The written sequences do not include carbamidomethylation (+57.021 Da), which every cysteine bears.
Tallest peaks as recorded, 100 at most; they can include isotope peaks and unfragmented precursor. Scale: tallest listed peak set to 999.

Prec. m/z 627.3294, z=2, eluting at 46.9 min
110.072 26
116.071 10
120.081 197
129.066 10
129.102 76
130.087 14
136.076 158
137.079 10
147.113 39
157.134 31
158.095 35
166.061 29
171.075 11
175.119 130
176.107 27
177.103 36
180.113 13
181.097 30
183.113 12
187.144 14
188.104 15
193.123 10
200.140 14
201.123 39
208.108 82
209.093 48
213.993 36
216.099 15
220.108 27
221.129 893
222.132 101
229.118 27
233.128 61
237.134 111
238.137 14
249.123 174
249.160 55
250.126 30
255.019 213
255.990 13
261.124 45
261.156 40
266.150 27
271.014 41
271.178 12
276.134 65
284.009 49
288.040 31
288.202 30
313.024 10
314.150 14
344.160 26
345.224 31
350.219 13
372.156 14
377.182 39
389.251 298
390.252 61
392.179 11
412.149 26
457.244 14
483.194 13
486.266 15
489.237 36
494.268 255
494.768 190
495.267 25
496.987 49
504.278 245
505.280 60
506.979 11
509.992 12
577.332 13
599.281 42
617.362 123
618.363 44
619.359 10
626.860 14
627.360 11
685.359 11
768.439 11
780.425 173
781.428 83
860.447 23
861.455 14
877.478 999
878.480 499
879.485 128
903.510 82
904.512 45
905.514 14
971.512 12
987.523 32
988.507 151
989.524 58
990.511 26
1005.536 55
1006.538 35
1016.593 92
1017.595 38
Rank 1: TFQPYLDTLR (confidence 99%)
Chemical formula: C58H88N14O17
Protein: Signal recognition particle receptor subunit beta (SRPRB, Q9Y5M8)
Order not shown by the fragments: T1-F2
Fragment matches: 120.081: imm F, 136.076: imm Y, 137.079: imm Y isotope, 158.095: y1-NH3, 175.119: y1, 201.123: internal LD-CO, 221.129: a2, 222.132: a2 isotope, 229.118: internal LD, 233.128: internal PY-CO, 249.123: b2, 250.126: b2 isotope, 261.124: internal PY, 271.178: y2-NH3, 276.134: internal FQ, 288.202: y2, 377.182: b3, 389.251: y3, 390.252: y3 isotope, 392.179: internal YLD, 486.266: y4-H2O, 489.237: internal PYLD, 494.268: y8-H2O++, 494.768: y8-H2O++ isotope, 495.267: y8-H2O++ 2nd isotope, 504.278: y4, 505.280: y4 isotope, 617.362: y5, 618.363: y5 isotope, 780.425: y6, 781.428: y6 isotope, 860.447: y7-NH3, 861.455: y7-NH3 isotope, 877.478: y7, 878.480: y7 isotope, 879.485: y7 2nd isotope, 987.523: y8-H2O, 988.507: y8-NH3, 1005.536: y8, 1006.538: y8 isotope

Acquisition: Biological source: Homo sapiens. The spectra were recorded with HCD fragmentation.